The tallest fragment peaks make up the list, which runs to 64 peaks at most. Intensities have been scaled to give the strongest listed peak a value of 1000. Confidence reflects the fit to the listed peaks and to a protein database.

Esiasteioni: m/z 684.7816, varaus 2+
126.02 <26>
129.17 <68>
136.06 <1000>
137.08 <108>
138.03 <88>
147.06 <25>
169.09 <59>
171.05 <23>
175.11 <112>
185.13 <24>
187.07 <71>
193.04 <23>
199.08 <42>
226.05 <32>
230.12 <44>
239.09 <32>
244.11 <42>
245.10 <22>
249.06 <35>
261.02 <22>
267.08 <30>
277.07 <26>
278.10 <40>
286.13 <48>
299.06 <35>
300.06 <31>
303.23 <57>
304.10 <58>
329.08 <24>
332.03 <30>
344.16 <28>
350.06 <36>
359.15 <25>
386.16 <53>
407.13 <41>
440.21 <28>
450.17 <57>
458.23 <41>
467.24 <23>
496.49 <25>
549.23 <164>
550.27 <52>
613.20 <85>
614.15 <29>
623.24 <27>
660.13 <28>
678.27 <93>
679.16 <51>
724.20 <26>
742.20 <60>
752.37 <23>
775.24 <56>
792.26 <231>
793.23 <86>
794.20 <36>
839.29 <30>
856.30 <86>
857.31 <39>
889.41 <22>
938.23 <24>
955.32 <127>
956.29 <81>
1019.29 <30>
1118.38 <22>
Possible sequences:
  EGYYNEYM(ox)QR [99%]
Mods: oxidation on M8; Calculated monoisotopic mass: 1367.5452 Da; Precursor error: +2.5 ppm; Share of listed intensity explained: 45%; Cleavages seen: 8 of 9; Species: Mus musculus; Neutral mass: 1367.549 Da
Fragment ions:
ion	m/z
immonium Y	136.06
b2-H2O	169.09
y1	175.11
b2	187.07
y2-NH3	286.13
y2	303.23
b3-H2O	332.03
b3	350.06
y3	450.17
y4	613.20
y4 iso1	614.15
y5-H2O	724.20
y5	742.20
y6-NH3	839.29
y6	856.30
y6 iso1	857.31
y7	1019.29

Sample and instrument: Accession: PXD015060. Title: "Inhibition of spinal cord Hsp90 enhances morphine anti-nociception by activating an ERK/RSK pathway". Sample species: Mus musculus. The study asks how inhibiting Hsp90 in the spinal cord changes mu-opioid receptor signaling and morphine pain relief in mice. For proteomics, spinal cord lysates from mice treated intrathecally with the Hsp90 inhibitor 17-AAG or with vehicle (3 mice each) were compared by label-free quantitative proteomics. The sample: material: spinal cord lysate; extract: SDS-PAGE gel slice, in-gel trypsin digest. These spectra were measured on Orbitrap Fusion Lumos. The fragment scans are low resolution (about ±0.5 m/z).